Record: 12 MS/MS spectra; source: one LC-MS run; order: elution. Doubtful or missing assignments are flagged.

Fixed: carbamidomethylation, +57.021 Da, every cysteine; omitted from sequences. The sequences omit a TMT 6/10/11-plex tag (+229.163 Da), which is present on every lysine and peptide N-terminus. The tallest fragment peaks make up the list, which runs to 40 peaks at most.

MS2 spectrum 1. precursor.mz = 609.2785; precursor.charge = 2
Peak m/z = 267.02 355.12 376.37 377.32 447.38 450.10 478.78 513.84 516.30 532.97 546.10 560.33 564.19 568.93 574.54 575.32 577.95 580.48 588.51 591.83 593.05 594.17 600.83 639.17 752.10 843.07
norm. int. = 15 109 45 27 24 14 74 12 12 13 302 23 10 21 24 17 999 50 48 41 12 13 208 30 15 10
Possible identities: unknown
Precursor neutral mass: 1216.542 Da

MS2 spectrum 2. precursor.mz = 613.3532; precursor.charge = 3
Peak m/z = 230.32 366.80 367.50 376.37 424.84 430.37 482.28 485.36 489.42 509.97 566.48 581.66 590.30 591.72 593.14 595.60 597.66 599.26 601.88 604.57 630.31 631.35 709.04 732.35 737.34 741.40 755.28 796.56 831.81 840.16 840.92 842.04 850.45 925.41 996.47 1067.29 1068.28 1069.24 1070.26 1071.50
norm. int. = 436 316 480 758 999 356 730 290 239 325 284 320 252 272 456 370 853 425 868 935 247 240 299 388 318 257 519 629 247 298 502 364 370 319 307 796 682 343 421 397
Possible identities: no reliable match
Precursor neutral mass: 1837.038 Da

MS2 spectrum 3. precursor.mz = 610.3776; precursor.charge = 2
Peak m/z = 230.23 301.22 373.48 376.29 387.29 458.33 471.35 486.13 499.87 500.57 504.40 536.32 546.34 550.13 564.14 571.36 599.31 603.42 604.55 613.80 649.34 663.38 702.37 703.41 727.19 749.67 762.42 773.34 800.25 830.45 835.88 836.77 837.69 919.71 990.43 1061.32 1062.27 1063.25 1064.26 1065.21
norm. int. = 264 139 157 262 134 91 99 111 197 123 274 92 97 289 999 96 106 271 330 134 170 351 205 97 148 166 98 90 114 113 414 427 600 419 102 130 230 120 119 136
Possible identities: no peptide assigned
Precursor neutral mass: 1218.741 Da

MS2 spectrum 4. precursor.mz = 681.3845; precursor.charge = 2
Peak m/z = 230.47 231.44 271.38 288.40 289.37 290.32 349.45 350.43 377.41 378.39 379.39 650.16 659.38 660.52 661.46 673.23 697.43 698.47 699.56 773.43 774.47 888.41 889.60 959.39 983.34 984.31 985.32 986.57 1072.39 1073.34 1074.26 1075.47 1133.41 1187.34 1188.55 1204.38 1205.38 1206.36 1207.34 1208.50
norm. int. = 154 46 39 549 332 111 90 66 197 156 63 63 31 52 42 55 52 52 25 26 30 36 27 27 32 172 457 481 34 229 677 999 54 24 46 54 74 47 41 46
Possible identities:
1) FPLNRQAMR - less likely
Precursor neutral mass: 1360.754 Da
Peak annotations: a1 (349.45), b1 or y3 (377.41), y7 (888.41), y8 (985.32)

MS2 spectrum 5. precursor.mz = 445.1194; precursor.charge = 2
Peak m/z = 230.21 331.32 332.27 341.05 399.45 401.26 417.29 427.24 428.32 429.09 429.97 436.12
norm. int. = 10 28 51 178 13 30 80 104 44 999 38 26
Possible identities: none found
Precursor neutral mass: 888.224 Da

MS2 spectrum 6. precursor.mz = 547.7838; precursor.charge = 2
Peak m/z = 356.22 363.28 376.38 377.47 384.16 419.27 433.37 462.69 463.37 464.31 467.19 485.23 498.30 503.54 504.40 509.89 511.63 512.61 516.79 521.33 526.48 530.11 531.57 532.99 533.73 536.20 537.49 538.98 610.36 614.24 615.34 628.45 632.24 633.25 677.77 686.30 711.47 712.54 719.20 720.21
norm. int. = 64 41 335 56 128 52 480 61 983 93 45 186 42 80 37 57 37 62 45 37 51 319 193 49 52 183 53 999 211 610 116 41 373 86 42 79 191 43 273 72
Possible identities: none found
Precursor neutral mass: 1093.553 Da

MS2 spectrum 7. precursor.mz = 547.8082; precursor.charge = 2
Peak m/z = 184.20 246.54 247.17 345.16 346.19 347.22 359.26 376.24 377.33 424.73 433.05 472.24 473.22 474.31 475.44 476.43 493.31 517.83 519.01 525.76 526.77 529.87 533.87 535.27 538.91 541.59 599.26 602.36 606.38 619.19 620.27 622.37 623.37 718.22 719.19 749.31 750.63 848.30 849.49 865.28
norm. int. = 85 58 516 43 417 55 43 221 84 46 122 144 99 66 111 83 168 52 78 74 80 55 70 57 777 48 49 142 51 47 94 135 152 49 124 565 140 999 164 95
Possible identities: none found
Precursor neutral mass: 1093.602 Da

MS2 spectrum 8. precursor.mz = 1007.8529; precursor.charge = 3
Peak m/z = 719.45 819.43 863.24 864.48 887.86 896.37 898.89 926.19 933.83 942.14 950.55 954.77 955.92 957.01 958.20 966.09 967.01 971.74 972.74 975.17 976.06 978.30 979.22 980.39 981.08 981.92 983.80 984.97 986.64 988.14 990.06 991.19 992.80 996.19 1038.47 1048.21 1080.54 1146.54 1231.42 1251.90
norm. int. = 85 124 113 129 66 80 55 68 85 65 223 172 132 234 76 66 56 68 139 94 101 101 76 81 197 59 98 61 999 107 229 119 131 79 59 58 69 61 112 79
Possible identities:
1) KGPPLGGGEGEAESADTM(ox)PFVMLTR - more likely than not
2) KGPPLGGGEGEAESADTMPFVM(ox)LTR - less likely
Too few site-determining ions to place the modification firmly.
Precursor neutral mass: 3020.537 Da
Peak annotations (best match): b11(2+) (719.45), b13(2+) (819.43), b14(2+) or y7 (863.24), y17(2+) (950.55)

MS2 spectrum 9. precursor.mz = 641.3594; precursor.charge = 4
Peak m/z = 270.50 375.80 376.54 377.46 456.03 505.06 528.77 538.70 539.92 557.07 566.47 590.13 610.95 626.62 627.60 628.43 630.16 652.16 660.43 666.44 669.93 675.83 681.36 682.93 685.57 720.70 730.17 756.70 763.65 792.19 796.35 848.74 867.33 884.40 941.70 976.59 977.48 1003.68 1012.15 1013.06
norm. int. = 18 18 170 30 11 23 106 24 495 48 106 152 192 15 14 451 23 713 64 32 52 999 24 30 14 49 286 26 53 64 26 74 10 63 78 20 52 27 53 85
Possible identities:
1) ELYERPPHLFAIADAAYK - highly likely
PTMs: only the fixed ones
Precursor neutral mass: 2561.408 Da
Order not fixed by the main ion series: E1-L9
Peak annotations: y1 (376.54), y1 iso1 (377.46), b11(3+) (528.77), b12(3+) (566.47), b13(3+) (590.13), b14(3+) (628.43), b15(3+) (652.16), b16(3+) (675.83), y4 (681.36), b9(2+) (682.93), b10(2+) (756.70), b11(2+) (792.19), y5 (796.35), b12(2+) (848.74), b14(2+) (941.70), b16-18(2+) (1003.68)

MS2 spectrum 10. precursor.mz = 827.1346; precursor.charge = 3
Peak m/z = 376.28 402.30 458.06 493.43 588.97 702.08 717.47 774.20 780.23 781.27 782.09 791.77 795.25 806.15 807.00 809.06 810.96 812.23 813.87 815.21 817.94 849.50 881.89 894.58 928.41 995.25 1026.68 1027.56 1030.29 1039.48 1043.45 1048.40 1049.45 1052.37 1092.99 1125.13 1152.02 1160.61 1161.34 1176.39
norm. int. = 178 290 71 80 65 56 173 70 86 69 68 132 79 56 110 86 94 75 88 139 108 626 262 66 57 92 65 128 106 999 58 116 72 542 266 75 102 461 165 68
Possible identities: unknown
Precursor neutral mass: 2478.382 Da

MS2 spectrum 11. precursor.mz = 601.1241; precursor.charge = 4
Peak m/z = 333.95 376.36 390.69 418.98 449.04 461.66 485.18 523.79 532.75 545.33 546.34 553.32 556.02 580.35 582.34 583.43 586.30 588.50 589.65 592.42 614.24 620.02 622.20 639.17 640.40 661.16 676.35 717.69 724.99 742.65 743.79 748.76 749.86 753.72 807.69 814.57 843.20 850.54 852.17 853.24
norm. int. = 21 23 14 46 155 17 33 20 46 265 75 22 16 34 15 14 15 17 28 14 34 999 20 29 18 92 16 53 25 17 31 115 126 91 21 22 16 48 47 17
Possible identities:
1) SIDGPIRLPIVDKYK - highly likely
PTMs: only the fixed ones
Precursor neutral mass: 2400.467 Da
Order not fixed by the main ion series: S1-D3, G4-P5, I6-R7, P9-D12, K13-Y14
Peak annotations: y1 (376.36), y3(2+) (449.04), b3 (545.33), b3 iso1 (546.34), y12(3+) (620.02), y7(2+) (661.16), y8(2+) (717.69), b12(2+) (753.72), y10(2+) (852.17)

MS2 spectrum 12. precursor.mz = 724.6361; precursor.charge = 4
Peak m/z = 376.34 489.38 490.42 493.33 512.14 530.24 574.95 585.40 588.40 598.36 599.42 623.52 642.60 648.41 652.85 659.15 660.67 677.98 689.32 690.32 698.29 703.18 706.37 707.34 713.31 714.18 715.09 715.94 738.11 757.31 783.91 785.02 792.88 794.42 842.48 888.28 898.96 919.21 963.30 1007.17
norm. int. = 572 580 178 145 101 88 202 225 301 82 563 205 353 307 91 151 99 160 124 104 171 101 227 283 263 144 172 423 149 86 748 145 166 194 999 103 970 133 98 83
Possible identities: not identified
Precursor neutral mass: 2894.515 Da

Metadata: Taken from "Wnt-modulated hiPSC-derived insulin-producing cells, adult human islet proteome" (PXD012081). The sample under study is from Homo sapiens. The sample: run type: fraction series; material: hiPSC-derived pancreatic endocrine cells and adult pancreatic islets (mixed in TMT pool); extract: basic pH reversed-phase peptide fraction. Protease for the digest: trypsin. Fragmentation by CID; spectra measured on Orbitrap Fusion. Low-resolution MS/MS; allow 0.5 m/z on fragment masses.